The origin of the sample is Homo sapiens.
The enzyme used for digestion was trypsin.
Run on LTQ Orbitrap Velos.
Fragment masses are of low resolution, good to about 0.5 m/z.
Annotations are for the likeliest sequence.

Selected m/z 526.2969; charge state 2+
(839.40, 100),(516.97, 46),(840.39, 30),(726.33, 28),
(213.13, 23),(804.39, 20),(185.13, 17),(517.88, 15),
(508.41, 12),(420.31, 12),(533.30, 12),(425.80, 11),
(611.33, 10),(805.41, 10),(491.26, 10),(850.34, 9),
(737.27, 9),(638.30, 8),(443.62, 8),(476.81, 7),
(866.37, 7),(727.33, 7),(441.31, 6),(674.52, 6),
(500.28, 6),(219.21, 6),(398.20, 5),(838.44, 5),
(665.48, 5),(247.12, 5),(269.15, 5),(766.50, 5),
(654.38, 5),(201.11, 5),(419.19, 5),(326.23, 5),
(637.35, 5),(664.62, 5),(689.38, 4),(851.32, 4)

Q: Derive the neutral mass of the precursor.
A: It is 1050.579 Da, since (m/z − 1.00728) × 2 gives that value.

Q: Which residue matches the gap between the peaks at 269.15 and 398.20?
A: A residue mass of 129.04, that of glutamate (E), matches the observed gap of 129.05.

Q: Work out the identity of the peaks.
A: y2 at 269.15 | y3 at 398.20 | y5 at 611.33 | y6 at 726.33 | y7 at 839.40 | y7²⁺ at 420.31 | y8²⁺ at 476.81 | b2 at 213.13 | b3 at 326.23 | b4 at 441.31 | b6 at 654.38 | b6-NH3 at 637.35 | b7-NH3 at 766.50 | a2 at 185.13 | parent-H2O²⁺ at 516.97 | y6 M+1 at 727.33 | y7 M+1 at 840.39

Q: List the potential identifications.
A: VLLDNVENK(+8) 0.99

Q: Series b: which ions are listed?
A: b2, b3, b4 and b6.

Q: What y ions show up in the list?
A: y2, y3, y5, y6, y7 and y8.

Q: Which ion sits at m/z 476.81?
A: m/z 476.81 represents y8²⁺, namely the last 8 residues (LLDNVENK), charge 2+.